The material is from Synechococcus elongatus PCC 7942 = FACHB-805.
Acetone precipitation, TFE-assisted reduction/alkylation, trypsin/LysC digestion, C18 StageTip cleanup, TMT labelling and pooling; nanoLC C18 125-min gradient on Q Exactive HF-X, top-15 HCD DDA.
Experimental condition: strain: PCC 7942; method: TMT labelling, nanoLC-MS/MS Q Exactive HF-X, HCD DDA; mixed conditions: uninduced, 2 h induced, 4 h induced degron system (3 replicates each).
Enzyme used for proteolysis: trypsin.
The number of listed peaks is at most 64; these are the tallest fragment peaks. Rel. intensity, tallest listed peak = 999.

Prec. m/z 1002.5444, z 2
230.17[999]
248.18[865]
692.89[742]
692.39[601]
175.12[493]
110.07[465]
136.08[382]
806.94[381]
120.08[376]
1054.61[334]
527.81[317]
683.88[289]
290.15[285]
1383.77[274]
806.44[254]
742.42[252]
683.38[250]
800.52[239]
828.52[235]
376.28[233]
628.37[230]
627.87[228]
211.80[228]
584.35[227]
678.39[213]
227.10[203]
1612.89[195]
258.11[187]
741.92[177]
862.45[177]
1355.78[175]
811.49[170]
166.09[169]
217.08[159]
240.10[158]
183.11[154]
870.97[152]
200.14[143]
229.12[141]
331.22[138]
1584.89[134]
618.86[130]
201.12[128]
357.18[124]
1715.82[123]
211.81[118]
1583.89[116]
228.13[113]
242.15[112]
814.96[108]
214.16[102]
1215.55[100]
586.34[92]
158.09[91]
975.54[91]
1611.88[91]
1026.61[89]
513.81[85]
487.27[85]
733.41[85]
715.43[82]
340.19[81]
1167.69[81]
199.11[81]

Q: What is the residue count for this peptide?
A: Residues: 15.

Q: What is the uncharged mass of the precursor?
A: The value is 2003.074 Da, the product of (m/z − 1.00728) and 2.

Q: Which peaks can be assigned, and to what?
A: 120.08 immonium F | 166.09 y1 | 230.17 whole tag | 340.19 internal IPE | 357.18 internal VEQ | 527.81 b7^2 | 584.35 b8^2 | 618.86 b9-H2O^2 | 627.87 b9^2 | 628.37 b9^2 iso1 | 683.38 b10-H2O^2 | 683.88 b10-H2O^2 iso1 | 692.39 b10^2 | 692.89 b10^2 iso1 | 715.43 b4 | 733.41 b11-NH3^2 | 741.92 b11^2 | 742.42 b11^2 iso1 | 800.52 a5 | 806.44 b12^2 | 806.94 b12^2 iso1 | 811.49 b5-NH3 | 828.52 b5 | 1026.61 a7 | 1054.61 b7 | 1167.69 b8 | 1355.78 a10 | 1383.77 b10 | 1583.89 a12 | 1584.89 a12 iso1 | 1611.88 b12

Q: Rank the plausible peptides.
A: [TMT6plex]-LRESIPEISEVEQVF
Match confidence: 99%
Also possible: none

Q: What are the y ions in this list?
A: y1.

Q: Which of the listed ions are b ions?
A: b4, b5, b7, b8, b9, b10, b11 and b12.